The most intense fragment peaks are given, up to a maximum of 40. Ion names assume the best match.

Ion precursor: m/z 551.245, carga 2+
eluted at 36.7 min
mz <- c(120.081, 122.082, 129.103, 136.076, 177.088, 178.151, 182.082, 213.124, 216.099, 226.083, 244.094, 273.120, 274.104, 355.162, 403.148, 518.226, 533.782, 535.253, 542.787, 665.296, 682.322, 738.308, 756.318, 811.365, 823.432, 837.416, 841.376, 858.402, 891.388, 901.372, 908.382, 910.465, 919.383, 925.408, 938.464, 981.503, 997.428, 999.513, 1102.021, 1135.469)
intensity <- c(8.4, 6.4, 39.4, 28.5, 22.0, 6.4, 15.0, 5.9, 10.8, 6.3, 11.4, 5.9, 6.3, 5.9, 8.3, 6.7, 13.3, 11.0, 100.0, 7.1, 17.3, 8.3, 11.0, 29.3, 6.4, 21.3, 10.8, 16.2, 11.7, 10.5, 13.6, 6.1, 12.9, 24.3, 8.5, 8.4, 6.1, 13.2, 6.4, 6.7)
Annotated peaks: 177.088 y2+, 858.402 y7+, 244.094 b2+, 535.253 b4+, 682.322 b5+, 811.365 b6+, 925.408 b7+, 273.120 y3-H2O+, 274.104 y3-NH3+, 403.148 y4-NH3+, 841.376 y7-NH3+, 226.083 b2-H2O+, 355.162 b3-NH3+, 518.226 b4-NH3+, 665.296 b5-NH3+, 908.382 b7-NH3+, 216.099 a2+, 120.081 imm(F), 136.076 imm(Y)
Match: NEKYFENSA 99%
Mods: none
Matched intensity: 44%
Cleavages seen: 5 of 8
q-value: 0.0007
From protein: Centrosomal protein of 295 kDa (CEP295, Q9C0D2)
Location: 2344-2352
Order not shown by the fragments: N1-E2, K3-Y4, S8-A9

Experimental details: Biological source: Homo sapiens. Sample conditions: strain: HCT116; material: colon cancer cells. No digest: the peptides were measured without adding a protease. Acquisition was done on Orbitrap Fusion Lumos.